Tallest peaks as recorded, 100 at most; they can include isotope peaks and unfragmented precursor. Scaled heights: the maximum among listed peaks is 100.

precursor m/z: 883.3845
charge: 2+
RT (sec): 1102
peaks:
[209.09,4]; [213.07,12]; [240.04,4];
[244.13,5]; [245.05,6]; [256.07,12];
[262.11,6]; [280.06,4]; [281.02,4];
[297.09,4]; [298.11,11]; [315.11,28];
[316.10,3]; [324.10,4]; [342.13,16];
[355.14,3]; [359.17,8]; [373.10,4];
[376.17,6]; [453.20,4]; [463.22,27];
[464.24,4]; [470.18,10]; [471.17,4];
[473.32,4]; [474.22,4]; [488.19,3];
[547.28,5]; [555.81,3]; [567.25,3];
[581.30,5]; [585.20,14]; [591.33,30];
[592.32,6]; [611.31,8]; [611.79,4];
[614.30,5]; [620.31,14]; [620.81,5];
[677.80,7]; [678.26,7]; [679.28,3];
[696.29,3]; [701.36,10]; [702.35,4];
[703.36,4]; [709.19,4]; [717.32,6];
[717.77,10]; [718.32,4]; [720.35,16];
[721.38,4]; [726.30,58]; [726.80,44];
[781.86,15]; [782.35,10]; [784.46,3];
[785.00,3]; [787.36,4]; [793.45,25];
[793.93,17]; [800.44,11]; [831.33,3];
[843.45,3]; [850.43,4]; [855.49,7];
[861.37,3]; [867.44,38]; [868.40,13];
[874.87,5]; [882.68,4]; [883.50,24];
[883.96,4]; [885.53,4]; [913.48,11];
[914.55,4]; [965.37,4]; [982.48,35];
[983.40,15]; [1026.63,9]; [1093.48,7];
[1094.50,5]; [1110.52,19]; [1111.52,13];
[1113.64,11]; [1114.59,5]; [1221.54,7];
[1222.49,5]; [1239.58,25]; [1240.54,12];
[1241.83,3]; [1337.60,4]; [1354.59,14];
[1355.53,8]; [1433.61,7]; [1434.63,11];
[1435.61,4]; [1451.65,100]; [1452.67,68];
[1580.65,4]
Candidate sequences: {"NAEPDEQDFEKSNSR": "99%"}
Modified residues: none | Calculated mass: 1764.7551 Da | Error: -0.4 ppm | Bonds covered: 12 of 14 | Protein's organism: Homo sapiens
Matched peaks: 244.13: y2-18; 245.05: y2-17; 262.11: y2; 297.09: b3-18; 298.11: b3-17; 315.11: b3; 359.17: y3-17; 376.17: y3; 463.22: y4; 464.24: y4 M+1; 555.81: y9^2; 591.33: y5; 592.32: y5 M+1; 620.31: y10^2; 677.80: y11^2; 720.35: y6; 721.38: y6 M+1; 726.30: y12^2; 781.86: y13-18^2; 784.46: b7; 850.43: y7-17; 867.44: y7; 868.40: y7 M+1; 965.37: y8-17; 982.48: y8; 983.40: y8 M+1; 1093.48: y9-17; 1094.50: y9-17 M+1; 1110.52: y9; 1111.52: y9 M+1; 1221.54: y10-18; 1239.58: y10; 1240.54: y10 M+1; 1337.60: y11-17; 1354.59: y11; 1355.53: y11 M+1; 1433.61: y12-18; 1434.63: y12-17; 1435.61: y12-17 M+1; 1451.65: y12; 1452.67: y12 M+1; 1580.65: y13

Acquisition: The sample comes from Homo sapiens. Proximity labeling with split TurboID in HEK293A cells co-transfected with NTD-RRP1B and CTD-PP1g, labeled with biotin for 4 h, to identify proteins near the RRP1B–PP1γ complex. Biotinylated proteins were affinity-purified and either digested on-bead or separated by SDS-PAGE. Sample details: strain: HEK293A; material: cells; genotype: co-transfected NTD-RRP1B and CTD-PP1g split TurboID; treatment: biotin labeling; time: 4 h biotin labeling; extract: streptavidin affinity purification, on-bead digestion. Proteins were cut into peptides with trypsin. The mass spectrometer used was LTQ Orbitrap, with HCD as the fragmentation method. Fragment masses are of low resolution, good to about 0.5 m/z.